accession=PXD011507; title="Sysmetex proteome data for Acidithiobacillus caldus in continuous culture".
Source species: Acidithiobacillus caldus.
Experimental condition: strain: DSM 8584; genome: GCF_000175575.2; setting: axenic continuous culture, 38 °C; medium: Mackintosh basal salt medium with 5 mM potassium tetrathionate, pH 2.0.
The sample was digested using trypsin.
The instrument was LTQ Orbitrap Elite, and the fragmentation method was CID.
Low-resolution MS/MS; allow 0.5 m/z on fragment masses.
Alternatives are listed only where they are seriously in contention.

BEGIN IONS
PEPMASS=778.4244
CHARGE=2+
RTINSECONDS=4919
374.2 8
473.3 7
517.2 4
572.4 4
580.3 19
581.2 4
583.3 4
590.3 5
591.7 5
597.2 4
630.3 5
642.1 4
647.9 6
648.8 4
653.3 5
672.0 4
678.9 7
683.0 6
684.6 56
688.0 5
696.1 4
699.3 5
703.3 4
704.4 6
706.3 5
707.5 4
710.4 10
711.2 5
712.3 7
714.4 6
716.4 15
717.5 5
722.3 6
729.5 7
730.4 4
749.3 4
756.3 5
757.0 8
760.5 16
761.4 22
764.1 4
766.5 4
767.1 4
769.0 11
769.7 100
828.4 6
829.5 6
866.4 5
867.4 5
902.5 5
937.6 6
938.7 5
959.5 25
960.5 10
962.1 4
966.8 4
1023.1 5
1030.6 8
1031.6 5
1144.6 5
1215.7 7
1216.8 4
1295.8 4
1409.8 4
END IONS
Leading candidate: QIVANAGGEGSVVLNK - 0.90
PTMs: none
Chemical formula: C66H114N20O23
Calculated monoisotopic mass: 1554.8366 Da
Mass error: -1.5 ppm
Bonds covered: 10 of 15
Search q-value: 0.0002
Protein's organism: Acidithiobacillus caldus
Observed mass: 1554.834 Da
Annotated peaks: y3+ at 374.2, y4+ at 473.3, y5+ at 572.4, b6-NH3+ at 580.3, b6-NH3+ isotope at 581.2, y15++ at 714.4, y7+ at 716.4, y7+ isotope at 717.5, prec-H2O++ at 769.7, y8-NH3+ at 828.4, y9+ at 902.5, y10+ at 959.5, y10+ isotope at 960.5, y11+ at 1030.6, y11+ isotope at 1031.6, y12+ at 1144.6, y13+ at 1215.7, y13+ isotope at 1216.8